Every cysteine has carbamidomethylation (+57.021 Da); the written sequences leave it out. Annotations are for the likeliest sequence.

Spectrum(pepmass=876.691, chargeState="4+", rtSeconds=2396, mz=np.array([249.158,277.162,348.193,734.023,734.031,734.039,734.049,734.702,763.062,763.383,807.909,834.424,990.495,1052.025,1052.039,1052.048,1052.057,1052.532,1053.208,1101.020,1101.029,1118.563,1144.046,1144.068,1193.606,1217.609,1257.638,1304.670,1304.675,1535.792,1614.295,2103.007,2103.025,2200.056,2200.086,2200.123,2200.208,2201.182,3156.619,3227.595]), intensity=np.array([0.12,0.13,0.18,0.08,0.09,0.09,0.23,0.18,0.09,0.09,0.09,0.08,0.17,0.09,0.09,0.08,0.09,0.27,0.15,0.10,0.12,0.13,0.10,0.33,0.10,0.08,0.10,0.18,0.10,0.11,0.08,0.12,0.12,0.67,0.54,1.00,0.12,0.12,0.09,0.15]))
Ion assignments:
1535.792,y12
2103.025,y17
1052.025,y17++
2200.123,y18 +P
734.039,y18+++
1144.068,y19++ +S
763.062,y19+++
1193.606,y20++ +V
1257.638,y21++ +Q
3156.619,y28
3227.595,y29 +A
1614.295,y29++
348.193,b3 +YLA
763.383,b7
834.424,b8 +A
990.495,b10 +GV
1118.563,b11 +Q
1217.609,b12 +V
1304.670,b13 +S
249.158,a2
Match: YLAPNGFAGVQVSPPNENIVVHSPSRPWWER
Confidence: 90%
Modified residues: none
Formula: C161H235N45O44
Monoisotopic mass: 3502.7535 Da
Taxon: Mus musculus
Order not shown by the fragments: Y1-L2, P4-F7, G9-V10, P15-I19, V20-R31

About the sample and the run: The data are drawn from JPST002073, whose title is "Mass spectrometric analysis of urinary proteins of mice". Sample: Mus musculus. Conditions of this sample: material: urine. The proteins were cleaved with trypsin. For these measurements the instrument was TripleTOF 5600.